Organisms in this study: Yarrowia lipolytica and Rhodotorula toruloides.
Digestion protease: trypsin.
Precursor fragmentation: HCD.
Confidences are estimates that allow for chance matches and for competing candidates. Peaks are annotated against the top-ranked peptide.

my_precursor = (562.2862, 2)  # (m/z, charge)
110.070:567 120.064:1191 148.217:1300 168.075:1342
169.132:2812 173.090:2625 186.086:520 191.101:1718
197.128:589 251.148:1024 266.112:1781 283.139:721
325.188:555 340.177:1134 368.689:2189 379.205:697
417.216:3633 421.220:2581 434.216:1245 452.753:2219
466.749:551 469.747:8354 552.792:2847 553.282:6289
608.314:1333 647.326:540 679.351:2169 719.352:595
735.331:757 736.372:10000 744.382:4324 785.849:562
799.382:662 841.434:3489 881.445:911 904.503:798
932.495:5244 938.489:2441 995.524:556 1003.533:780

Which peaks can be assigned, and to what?
168.075 b2-H2O, 186.086 b2, 266.112 b3-NH3, 283.139 b3, 421.220 y8²⁺, 434.216 y4, 469.747 y9²⁺, 553.282 precursor-H2O²⁺, 647.326 y6, 744.382 y7, 841.434 y8, 938.489 y9

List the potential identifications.
QGPPPNVGMAR
Probability correct: 99%

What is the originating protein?
BY PROTMAP: gi|647402411|emb|CDR48665.1| RHTO0S19e01970g1_1 [Rhodosporidium toruloides] (FGENESH: predicted gene_13.231, A0A0K3CQ03, Rhodotorula toruloides), residues 965 to 975.